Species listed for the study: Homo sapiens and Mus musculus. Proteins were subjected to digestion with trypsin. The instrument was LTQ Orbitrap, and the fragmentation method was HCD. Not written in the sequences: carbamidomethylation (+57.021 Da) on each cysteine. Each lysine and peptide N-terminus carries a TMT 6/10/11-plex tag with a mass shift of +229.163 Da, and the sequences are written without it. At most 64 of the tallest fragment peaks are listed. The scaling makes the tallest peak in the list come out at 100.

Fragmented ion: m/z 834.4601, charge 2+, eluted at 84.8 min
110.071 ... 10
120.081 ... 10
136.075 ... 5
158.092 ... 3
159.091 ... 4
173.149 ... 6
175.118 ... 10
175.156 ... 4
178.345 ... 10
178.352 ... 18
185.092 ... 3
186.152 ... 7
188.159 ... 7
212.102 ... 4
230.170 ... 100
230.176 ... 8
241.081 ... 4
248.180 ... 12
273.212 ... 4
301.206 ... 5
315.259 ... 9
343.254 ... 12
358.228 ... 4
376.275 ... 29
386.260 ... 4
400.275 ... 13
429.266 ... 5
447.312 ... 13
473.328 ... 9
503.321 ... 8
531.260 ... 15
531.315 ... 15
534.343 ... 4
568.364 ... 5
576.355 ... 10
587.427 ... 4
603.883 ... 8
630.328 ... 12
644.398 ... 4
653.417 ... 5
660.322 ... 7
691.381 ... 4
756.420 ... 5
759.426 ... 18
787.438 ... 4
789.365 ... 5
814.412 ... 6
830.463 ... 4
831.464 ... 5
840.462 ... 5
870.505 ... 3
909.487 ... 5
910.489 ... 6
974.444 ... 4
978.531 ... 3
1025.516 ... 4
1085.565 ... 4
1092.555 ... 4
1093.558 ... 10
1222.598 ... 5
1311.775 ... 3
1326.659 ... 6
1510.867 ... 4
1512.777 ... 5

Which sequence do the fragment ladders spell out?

For precursor m/z 834.4601 and charge 2+: neutral mass 1666.906 Da.

Here is the y series, read from the C-terminus and starting from water plus a proton (19.018):
y1 376.275: +357.257 = K(+229.16)
y2 447.312: +71.037 = A
y3 576.355: +129.043 = E
y4 691.381: +115.026 = D
y6 909.487: +218.106 = a gap consistent with A + F
Remaining mass between the last y ion and MH+: 758.43 = an unread stretch

Start at 1.007 (a proton) and follow the b series from the N-terminus:
b1 343.254: +342.247 = L/I with the terminal +229.16
b2 400.275: +57.021 = G
b3 531.315: +131.040 = M
b4 644.398: +113.083 = L/I
b5 759.426: +115.028 = D
b6 830.463: +71.037 = A
b8 1092.555: +262.092 = a gap consistent with D + F, or M + M
From the last b ion to the whole peptide (MH+, less water): 557.35 = an unread stretch

Between the cleavages of b 830.463 and y 691.381, by the precursor mass: 147.08 = F

Matched to LGMIDAFDEAK, 1666.901 Da calc. Telling L from I takes more than these masses.

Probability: 90%
Labelled peaks: tag ion 230.170 | y1 376.275 | b5 759.426 | b3 531.315 | y2 447.312 | b2 400.275 | b1 343.254 | y3 576.355 | F immonium 120.081 | a1 315.259 | a3 503.321 | y6 909.487 | b8 1092.555 | b4 644.398 | y4 691.381 | b6 830.463